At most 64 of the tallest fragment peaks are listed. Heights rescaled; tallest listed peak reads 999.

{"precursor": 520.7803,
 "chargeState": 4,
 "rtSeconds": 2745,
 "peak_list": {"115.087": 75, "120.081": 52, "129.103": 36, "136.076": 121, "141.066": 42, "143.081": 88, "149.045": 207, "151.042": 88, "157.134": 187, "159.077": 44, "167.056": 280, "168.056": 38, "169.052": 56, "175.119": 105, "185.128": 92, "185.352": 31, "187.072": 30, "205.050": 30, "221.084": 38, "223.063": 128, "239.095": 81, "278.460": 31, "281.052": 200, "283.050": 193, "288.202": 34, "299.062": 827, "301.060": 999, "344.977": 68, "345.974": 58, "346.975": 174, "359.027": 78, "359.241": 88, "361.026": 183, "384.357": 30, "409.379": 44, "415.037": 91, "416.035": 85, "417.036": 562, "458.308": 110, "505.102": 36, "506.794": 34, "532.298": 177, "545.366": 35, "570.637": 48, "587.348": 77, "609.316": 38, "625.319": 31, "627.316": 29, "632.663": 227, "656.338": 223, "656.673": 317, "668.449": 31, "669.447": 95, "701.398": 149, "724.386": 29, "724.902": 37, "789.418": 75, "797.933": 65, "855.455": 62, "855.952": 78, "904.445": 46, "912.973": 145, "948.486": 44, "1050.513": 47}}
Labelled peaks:
y(1) +R: 175.119
y(2) +L: 288.202
y(3) +A: 359.241
y(4) +V: 458.308
y(5) +E: 587.348
y(6) +N: 701.398
y(8) +YE[Carbamidomethyl]: 1050.513
y(12)++: 797.933
y(12)+++: 532.298
y(13)++ +D: 855.455
y(13)+++: 570.637
y(14)++ +D: 912.973
y(15)++ +A: 948.486
y(15)+++: 632.663
y(16)+++ +A: 656.338
b(2) +LA: 185.128
y(12)-NH3++: 789.418
y(14)-NH3++: 904.445
a(2): 157.134
imm F: 120.081
imm Y: 136.076
y(16)+++ M+1: 656.673
y(13)++ M+1: 855.952
Suggested sequence: LAADDFRLKYE[Carbamidomethyl]NEVALR
Conf.: 0.60
Could also be: LAADDFRLK[Carbamidomethyl]YENEVALR (prob. 0.10)
Neutral mass: 2079.092 Da

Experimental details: Biological source: Homo sapiens. Proteolysis was carried out with trypsin. Mass spectrometer Q Exactive, fragmentation HCD.